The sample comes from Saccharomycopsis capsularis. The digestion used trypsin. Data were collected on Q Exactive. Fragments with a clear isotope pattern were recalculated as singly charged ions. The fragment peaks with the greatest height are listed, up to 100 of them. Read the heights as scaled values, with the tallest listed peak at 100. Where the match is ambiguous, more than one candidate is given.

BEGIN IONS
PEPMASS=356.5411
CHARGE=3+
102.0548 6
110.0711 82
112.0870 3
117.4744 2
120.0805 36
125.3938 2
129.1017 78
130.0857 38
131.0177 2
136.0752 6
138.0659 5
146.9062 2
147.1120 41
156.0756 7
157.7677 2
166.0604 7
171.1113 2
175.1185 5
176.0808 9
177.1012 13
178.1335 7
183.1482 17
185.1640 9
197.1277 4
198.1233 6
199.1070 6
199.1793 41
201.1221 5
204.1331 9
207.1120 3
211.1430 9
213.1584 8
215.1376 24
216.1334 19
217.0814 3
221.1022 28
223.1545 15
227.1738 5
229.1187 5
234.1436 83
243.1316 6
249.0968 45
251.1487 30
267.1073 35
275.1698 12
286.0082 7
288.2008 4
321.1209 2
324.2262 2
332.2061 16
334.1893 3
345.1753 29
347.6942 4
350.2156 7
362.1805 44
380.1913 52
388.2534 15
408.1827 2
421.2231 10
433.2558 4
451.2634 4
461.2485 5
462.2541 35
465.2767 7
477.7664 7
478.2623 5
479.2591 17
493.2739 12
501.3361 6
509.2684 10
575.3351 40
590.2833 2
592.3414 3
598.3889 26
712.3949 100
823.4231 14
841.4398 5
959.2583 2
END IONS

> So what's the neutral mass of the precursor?
1066.601 Da, the result of (m/z minus 1.00728) times 3.

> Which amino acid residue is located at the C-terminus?
Lysine, K.

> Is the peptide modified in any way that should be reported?
None to report.

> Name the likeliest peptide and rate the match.
LLEHLVESK (99%)

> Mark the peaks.
imm(E) (102.0548), imm(H) (110.0711), y1-H2O (129.1017), y1-NH3 (130.0857), y1 (147.1120), internal-LV-CO (185.1640), a2 (199.1793), internal-VE-CO (201.1221), internal-LV (213.1584), internal-LE-CO (215.1376), y2-H2O (216.1334), internal-ES (217.0814), internal-HL-CO (223.1545), b2 (227.1738), internal-VE (229.1187), y2 (234.1436), internal-LE (243.1316), internal-EH-H2O (249.0968), internal-HL (251.1487), internal-EH (267.1073), y3-H2O (345.1753), y6-H2O^2 (347.6942), internal-HLV (350.2156), internal-LEH-H2O (362.1805), internal-LEH (380.1913), y7^2 (421.2231), b8^2 (461.2485), y4 (462.2541), a4 (465.2767), y8^2 (477.7664), internal-EHLV (479.2591), b4 (493.2739), y5 (575.3351), y6 (712.3949), y7-H2O (823.4231), y7 (841.4398)

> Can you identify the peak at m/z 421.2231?
Identity of m/z 421.2231: y7^2 - the last 7 residues (EHLVESK), charge 2+.

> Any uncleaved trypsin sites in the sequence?
No, none.

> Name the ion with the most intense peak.
m/z 712.3949 corresponds to y6, i.e. the last 6 residues (HLVESK), charge 1+.